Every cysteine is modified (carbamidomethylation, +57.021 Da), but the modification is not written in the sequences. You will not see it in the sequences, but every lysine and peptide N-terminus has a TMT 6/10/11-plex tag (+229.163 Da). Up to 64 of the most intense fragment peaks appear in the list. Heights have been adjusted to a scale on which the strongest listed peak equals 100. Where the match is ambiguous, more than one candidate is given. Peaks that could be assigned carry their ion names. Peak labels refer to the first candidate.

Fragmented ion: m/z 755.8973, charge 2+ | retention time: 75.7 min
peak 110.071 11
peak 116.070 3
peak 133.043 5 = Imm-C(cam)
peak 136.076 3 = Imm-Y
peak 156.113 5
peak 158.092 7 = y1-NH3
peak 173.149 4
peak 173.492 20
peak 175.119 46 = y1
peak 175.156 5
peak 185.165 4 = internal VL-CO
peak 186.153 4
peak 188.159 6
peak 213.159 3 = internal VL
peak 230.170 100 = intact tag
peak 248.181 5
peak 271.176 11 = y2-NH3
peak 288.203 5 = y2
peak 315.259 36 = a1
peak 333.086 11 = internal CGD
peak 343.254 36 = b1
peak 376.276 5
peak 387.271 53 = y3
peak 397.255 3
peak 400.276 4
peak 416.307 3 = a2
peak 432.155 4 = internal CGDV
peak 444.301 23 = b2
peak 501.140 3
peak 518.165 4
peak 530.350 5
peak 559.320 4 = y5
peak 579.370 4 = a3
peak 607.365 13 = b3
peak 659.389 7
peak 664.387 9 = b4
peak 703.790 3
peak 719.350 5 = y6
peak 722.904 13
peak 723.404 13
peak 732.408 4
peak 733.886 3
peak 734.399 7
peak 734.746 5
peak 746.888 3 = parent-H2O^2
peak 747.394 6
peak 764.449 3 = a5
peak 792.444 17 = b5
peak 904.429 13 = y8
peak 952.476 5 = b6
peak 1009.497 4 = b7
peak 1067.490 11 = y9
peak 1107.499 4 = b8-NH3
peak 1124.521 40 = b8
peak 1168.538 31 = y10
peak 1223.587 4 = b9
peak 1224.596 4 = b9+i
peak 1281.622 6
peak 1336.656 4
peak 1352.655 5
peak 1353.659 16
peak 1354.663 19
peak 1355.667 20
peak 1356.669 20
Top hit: ITYGQCGDVLR (confidence 99%)
Mass error: -0.8 ppm; Intensity explained: 69%; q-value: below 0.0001; Neutral mass: 1509.780 Da; Residues the ladder does not order: none

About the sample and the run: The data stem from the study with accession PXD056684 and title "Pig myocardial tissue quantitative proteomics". This one is from Sus scrofa domesticus. Sample conditions: strain: Large White; material: myocardial tissue. Proteins were cut into peptides with trypsin. Measured on Orbitrap Fusion (HCD).